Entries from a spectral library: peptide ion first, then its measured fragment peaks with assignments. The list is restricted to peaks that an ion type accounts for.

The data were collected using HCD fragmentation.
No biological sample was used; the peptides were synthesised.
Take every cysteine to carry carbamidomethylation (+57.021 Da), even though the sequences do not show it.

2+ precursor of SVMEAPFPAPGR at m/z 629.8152
[
(104.05,7.2) (Imm-M)
(120.08,4.7) (Imm-F)
(159.11,28.7) (a2)
(169.10,4.5) (b2-H2O)
(175.12,4.4) (y1)
(187.11,19.7) (b2)
(217.13,9.4) (int. PF-CO)
(233.09,7.9) (int. ME-CO)
(245.13,9.3) (int. PF)
(261.09,25.1) (int. ME)
(312.17,13.6) (y3-NH3)
(318.15,8.2) (b3)
(329.19,13.4) (y3)
(332.13,12.4) (int. MEA)
(413.22,4.9) (int. APFP)
(429.18,2.6) (b4-H2O)
(447.19,5.1) (b4)
(480.25,5.8) (y5-NH3)
(497.28,38.5) (y5)
(644.35,7.0) (y6)
(724.38,3.4) (y7-NH3)
(741.40,100.0) (y7)
(812.44,24.7) (y8)
(923.47,2.8) (y9-H2O)
(941.48,14.3) (y9)
(1072.52,12.4) (y10)
]
P(correct): 0.99

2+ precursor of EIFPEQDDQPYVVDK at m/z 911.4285
[
(120.08,60.0) (Imm-F)
(129.10,14.2) (y1-H2O)
(130.09,11.1) (y1-NH3)
(136.08,11.0) (Imm-Y)
(147.11,22.5) (y1)
(199.11,41.1) (int. PE-CO)
(215.14,100.0) (a2)
(225.12,11.9) (b2-H2O)
(227.10,55.6) (int. PE)
(233.13,16.7) (int. PY-CO)
(243.13,33.9) (b2)
(244.13,11.0) (y2-H2O)
(261.12,20.4) (int. PY)
(262.14,42.7) (y2)
(355.16,17.7) (int. PEQ)
(359.12,11.2) (int. QDD)
(360.19,27.0) (int. PYV)
(361.21,36.2) (y3)
(374.17,26.0) (int. FPE)
(459.26,9.6) (int. PYVV)
(460.27,17.4) (y4)
(470.19,10.7) (int. PEQD)
(574.28,8.6) (int. PYVVD)
(585.22,19.4) (int. PEQDD)
(713.27,20.4) (int. PEQDDQ)
(720.39,45.9) (y6)
(830.44,7.2) (y7-H2O)
(831.43,11.2) (y7-NH3)
(1078.49,7.4) (y9)
(1432.66,7.5) (y12)
]
P(correct): 0.99

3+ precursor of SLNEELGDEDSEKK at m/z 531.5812
[
(129.10,11.4) (y1-H2O)
(130.09,2.4) (y1-NH3)
(147.11,4.7) (y1)
(173.06,2.2) (int. GD)
(173.13,100.0) (a2)
(199.07,5.0) (int. SE-H2O)
(201.12,12.2) (b2)
(216.10,11.7) (int. NE-CO)
(217.08,2.3) (int. SE)
(226.08,7.0) (int. NE-H2O)
(227.07,3.7) (int. DE-H2O)
(231.10,2.7) (int. EE-CO)
(241.08,2.6) (int. EE-H2O)
(244.09,24.0) (int. NE)
(245.08,3.0) (int. DE)
(259.09,4.5) (int. EE)
(275.21,11.4) (y2)
(355.12,2.3) (int. NEE-H2O)
(359.17,3.1) (y6-H2O 2+)
(373.14,17.1) (int. NEE)
(454.20,5.7) (y8 2+)
(491.28,9.8) (y4)
(510.75,4.7) (y9 2+)
(566.26,3.5) (y10-H2O 2+)
(606.31,6.9) (y5)
(630.78,2.3) (y11-H2O 2+)
(717.34,3.0) (y6-H2O)
(735.35,7.9) (y6)
(850.38,4.6) (y7)
(889.39,3.2) (y8-H2O)
(907.40,24.9) (y8)
(1020.49,10.4) (y9)
(1131.52,2.3) (y10-H2O)
(1149.53,4.9) (y10)
]
P(correct): 0.99

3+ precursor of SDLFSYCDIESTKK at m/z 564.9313
[
(120.08,8.9) (Imm-F)
(129.10,5.5) (y1-H2O)
(136.08,6.3) (Imm-Y)
(147.11,4.4) (y1)
(175.07,14.2) (a2)
(203.07,26.5) (b2)
(233.16,11.8) (int. LF-CO)
(261.16,6.5) (int. LF)
(316.15,15.8) (b3)
(463.29,5.7) (y4)
(490.74,9.4) (y8 2+)
(572.27,23.7) (y9 2+)
(592.33,8.7) (y5)
(615.79,78.1) (y10 2+)
(680.32,7.8) (y11-H2O 2+)
(689.32,100.0) (y11 2+)
(736.86,4.2) (y12-H2O 2+)
(745.86,55.3) (y12 2+)
(803.38,10.2) (y13 2+)
(820.44,9.7) (y7)
(980.47,15.4) (y8)
(1143.53,6.1) (y9)
(1230.57,9.8) (y10)
]
P(correct): 0.99

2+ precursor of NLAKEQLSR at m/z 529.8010
[
(175.12,4.8) (y1)
(200.14,48.0) (a2)
(228.13,39.6) (b2)
(262.15,6.3) (y2)
(271.18,1.8) (a3)
(281.16,1.1) (b3-H2O)
(282.14,2.0) (b3-NH3)
(299.17,22.3) (b3)
(375.24,4.2) (y3)
(380.72,9.8) (y6 2+)
(410.24,2.8) (b4-NH3)
(416.24,46.6) (y7 2+)
(427.27,1.6) (b4)
(472.78,16.9) (y8 2+)
(503.29,10.8) (y4)
(520.80,13.8) (parent-H2O 2+)
(521.29,100.0) (parent-NH3 2+)
(538.30,1.0) (b5-H2O)
(556.31,4.1) (b5)
(632.34,37.9) (y5)
(684.37,2.7) (b6)
(760.43,38.2) (y6)
(780.43,1.1) (b7-NH3)
(797.45,2.3) (b7)
(814.44,1.4) (y7-NH3)
(831.47,60.4) (y7)
(884.48,1.7) (b8)
]
P(correct): 0.99